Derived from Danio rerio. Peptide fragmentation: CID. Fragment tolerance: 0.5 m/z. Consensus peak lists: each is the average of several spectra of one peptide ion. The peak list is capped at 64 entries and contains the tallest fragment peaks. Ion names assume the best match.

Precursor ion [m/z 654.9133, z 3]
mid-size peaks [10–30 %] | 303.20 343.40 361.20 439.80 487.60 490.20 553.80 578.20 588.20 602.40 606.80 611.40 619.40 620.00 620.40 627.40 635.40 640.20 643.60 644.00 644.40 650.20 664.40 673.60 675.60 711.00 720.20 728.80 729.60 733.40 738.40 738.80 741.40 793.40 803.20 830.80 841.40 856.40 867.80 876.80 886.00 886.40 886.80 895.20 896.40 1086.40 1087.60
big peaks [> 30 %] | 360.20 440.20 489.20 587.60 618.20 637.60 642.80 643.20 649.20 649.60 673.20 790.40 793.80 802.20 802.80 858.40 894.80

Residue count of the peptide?
Residues: 17.

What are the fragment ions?
ion	m/z
y2	303.20
y4	489.20
y5	618.20
y6	733.40
y7	790.40
y15^2	867.80
b6	741.40
b7	856.40
b9	1086.40
b10^2	587.60
b12^2	673.20
b15^2	830.80
b16^2	894.80
b11-H2O^2	606.80
b12-H2O^2	664.40
b13-H2O^2	728.80
b16-H2O^2	886.00
y3 or b3	360.20
b14-H2O^2 or y14-H2O^2	793.40
y14^2 or b14^2	802.20
p-H2O^3	649.20
y4 M+1	490.20
b9 M+1	1087.60

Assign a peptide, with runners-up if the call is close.
DLMHEDDDDSGDEEGQR
Confidence: 0.99

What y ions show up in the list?
y2, y4, y5, y6, y7 and y15.

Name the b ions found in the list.
b6, b7, b9, b10, b12, b15 and b16.

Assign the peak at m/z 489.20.
Peak at m/z 489.20, assigned y4: the last 4 residues (EGQR), charge 1+.